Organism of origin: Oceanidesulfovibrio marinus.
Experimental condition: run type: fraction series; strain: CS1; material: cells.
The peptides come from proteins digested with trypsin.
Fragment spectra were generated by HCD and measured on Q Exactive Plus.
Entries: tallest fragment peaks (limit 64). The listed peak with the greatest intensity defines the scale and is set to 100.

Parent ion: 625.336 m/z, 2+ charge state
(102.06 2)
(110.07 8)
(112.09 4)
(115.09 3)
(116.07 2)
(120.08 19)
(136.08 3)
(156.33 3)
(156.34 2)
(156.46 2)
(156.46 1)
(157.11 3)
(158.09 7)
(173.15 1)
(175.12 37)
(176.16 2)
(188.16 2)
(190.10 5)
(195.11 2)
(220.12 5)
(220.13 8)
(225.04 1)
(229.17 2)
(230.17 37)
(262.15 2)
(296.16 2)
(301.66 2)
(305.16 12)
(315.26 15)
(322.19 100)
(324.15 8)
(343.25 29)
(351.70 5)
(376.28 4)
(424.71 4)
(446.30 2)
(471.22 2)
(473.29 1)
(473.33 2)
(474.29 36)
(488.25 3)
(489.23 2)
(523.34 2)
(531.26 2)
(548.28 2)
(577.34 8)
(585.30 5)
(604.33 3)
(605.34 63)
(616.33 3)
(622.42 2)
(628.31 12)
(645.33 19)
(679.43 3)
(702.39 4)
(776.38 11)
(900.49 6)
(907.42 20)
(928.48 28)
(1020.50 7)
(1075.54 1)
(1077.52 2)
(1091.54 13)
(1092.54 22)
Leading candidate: [TMT6plex]-LMMPPEFR (confidence 99%)
PTMs: a TMT 6/10/11-plex tag on the N-terminus | Chemical formula: C54[13C]4H93N12[15N]O13S2 | Theoretical neutral mass: 1248.6562 Da | Bonds covered: 6 of 7 | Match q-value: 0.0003 | Source protein: Transcriptional regulator MraZ (mraZ, A0A6P1ZMY5) | Taxon: Oceanidesulfovibrio marinus | Neutral mass: 1248.657 Da | Residues the ladder does not order: P5-E6
Annotation: 175.12 = y1 | 322.19 = y2 | 548.28 = y4 | 645.33 = y5 | 776.38 = y6 | 907.42 = y7 | 343.25 = b1 | 474.29 = b2 | 605.34 = b3 | 702.39 = b4 | 928.48 = b6 | 157.11 = y1-18 | 158.09 = y1-17 | 305.16 = y2-17 | 531.26 = y4-17 | 628.31 = y5-17 | 315.26 = a1 | 446.30 = a2 | 577.34 = a3 | 900.49 = a6 | 616.33 = parent-18(2+) | 195.11 = internal-PP | 324.15 = internal-PPE | 471.22 = internal-PPEF | 102.06 = imm E | 112.09 = imm R-17 | 120.08 = imm F | 230.17 = intact tag